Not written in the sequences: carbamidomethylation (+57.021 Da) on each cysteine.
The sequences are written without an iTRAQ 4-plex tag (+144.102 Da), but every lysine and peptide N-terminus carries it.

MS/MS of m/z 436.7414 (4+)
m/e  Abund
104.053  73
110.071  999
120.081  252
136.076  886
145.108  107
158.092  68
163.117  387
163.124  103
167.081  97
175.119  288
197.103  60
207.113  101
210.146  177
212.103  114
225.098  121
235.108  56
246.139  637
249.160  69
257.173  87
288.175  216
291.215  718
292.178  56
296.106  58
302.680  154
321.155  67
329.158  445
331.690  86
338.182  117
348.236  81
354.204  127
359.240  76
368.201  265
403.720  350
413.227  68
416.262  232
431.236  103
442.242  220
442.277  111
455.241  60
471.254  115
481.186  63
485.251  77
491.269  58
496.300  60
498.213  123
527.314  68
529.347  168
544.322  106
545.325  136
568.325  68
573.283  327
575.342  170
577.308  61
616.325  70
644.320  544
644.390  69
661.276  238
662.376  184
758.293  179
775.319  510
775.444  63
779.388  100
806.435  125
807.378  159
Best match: unassigned

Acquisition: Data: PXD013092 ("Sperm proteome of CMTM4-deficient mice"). In terms of species, the sample is from Mus musculus. Recorded for this sample: material: sperm; itraq mix: Cmtm4 knockout and wild type. Cleaved with trypsin. Instrument | Q Exactive.